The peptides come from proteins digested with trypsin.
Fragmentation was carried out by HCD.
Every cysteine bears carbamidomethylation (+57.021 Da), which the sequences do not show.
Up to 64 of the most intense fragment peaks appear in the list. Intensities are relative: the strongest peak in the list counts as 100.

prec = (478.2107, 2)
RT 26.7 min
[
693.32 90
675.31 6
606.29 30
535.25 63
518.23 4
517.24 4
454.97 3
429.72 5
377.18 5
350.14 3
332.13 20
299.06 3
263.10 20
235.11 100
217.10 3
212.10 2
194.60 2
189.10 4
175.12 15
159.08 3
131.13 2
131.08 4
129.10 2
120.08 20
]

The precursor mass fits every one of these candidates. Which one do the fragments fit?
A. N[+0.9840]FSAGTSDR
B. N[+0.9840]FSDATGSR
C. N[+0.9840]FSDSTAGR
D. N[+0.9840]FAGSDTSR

Answer: A (N[+0.9840]FSAGTSDR).

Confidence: almost certain
Fragment annotation:
* 175.12 = y_1
* 377.18 = y_3
* 535.25 = y_5
* 606.29 = y_6
* 693.32 = y_7
* 263.10 = b_2
* 350.14 = b_3
* 517.24 = y_5-H2O
* 518.23 = y_5-NH3
* 675.31 = y_7-H2O
* 332.13 = b_3-H2O
* 235.11 = a_2
* 131.08 = internal-SA-CO
* 159.08 = internal-SA
* 120.08 = imm F